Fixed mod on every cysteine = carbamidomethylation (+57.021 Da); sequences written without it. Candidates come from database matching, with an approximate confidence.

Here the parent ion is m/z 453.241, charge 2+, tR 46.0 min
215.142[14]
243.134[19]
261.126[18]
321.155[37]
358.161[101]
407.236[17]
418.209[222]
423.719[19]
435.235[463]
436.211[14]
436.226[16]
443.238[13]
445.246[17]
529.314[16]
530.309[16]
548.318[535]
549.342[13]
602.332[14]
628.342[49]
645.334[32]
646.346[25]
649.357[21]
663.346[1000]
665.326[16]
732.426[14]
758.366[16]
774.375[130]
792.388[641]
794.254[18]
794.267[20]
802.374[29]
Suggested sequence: LEDLPYR [firm]
Modifications: none
Elemental formula: C41H64N10O13
Backbone bonds with an ion: 4 of 6
Assigned peaks: 215.14 a2+; 243.13 b2+; 321.16 y2-NH3+; 358.16 b3+; 418.21 y3-NH3+; 435.24 y3+; 530.31 y4-H2O+; 548.32 y4+; 645.33 y5-H2O+; 663.35 y5+; 774.38 y6-H2O+; 792.39 y6+

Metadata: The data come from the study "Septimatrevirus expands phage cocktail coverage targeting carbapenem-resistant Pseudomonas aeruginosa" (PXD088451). Septimatrevirus and Pbunavirus phages were isolated and characterized for host range against carbapenem-resistant Pseudomonas aeruginosa, cytotoxicity and cocktail stability. Proteomics was used to characterize a purified phage preparation (virion proteins); a single run is deposited. The enzyme used for digestion was trypsin. Measured on timsTOF HT.